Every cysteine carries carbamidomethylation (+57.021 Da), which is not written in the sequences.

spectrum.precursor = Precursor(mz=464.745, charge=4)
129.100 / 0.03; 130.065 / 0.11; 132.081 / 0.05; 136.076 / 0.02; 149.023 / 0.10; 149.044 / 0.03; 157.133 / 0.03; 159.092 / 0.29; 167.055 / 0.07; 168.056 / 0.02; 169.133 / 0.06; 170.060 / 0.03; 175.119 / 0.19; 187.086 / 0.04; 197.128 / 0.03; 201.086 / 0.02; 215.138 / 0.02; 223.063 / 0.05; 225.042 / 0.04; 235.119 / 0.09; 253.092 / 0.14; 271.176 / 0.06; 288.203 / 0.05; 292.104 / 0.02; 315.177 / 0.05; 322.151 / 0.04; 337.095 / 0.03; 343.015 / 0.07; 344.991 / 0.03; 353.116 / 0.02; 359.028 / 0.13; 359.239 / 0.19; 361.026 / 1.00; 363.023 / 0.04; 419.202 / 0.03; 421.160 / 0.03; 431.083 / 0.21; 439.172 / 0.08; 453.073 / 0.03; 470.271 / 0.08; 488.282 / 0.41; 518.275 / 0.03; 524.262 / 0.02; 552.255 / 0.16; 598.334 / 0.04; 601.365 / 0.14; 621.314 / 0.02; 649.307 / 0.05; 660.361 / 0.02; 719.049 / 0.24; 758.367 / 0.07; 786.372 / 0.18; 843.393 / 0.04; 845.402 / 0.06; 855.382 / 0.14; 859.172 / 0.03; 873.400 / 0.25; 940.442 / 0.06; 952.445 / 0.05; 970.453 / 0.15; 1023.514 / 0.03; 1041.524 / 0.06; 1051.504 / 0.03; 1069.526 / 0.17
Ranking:
1. HDWLPHSPVWLEALR [99%]
Modified residues: none
Calculated mass: 1854.9529 Da
Intensity explained: 55%
Cleavages seen: 13 of 14
Peak assignments:
159.092: imm. W
169.133: int. PV-CO
175.119: y1
197.128: int. PV
201.086: int. EA
235.119: int. PH
253.092: b2
271.176: y2-NH3
288.203: y2
322.151: int. PHS
359.239: y3
419.202: b10+++
421.160: b3-H2O
439.172: b3
470.271: y4-H2O
488.282: y4
518.275: int. PHSPV
524.262: a4
552.255: b4
601.365: y5
621.314: a5
649.307: b5
758.367: a6
786.372: b6
845.402: a7
855.382: b7-H2O
873.400: b7
952.445: b8-H2O
970.453: b8
1041.524: a9
1051.504: b9-H2O
1069.526: b9

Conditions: Source species: Schistosoma mansoni. Experimental condition: material: male head; time: adult, 45 days after mouse infection; sex: male. Proteolysis: trypsin.